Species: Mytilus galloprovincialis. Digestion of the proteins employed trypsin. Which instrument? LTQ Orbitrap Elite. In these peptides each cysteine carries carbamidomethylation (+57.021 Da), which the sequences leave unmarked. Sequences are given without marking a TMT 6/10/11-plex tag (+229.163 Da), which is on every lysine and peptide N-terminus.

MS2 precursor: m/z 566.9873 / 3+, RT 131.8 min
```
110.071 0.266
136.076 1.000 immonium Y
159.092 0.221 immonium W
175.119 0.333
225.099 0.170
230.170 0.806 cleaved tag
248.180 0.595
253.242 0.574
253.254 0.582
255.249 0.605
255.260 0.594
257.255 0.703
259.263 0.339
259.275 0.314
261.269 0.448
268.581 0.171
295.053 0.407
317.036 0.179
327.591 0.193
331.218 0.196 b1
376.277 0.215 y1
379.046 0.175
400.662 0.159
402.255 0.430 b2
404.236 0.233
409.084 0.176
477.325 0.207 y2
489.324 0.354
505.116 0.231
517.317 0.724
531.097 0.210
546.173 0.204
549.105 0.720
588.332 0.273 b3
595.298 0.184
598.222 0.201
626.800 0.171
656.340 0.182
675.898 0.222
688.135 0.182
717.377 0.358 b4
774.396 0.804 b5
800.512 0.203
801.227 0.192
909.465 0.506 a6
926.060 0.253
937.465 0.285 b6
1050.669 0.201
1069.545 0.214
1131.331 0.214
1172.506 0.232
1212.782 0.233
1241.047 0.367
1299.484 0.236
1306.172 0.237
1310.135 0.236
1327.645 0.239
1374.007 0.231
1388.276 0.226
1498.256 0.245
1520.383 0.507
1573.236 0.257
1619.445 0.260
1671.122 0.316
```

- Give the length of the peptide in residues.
  The peptide is 11 residues long.

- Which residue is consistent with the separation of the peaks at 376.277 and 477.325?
  A gap of 101.048 fits threonine (T), residue mass 101.048.

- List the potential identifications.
  TAWEGYLTATK, probability 0.99

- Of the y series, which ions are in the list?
  y1 and y2.

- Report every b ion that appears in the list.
  b1, b2, b3, b4, b5 and b6.

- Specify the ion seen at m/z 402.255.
  The annotation at m/z 402.255 is b2, which stands for the first 2 residues (TA), charge 1+.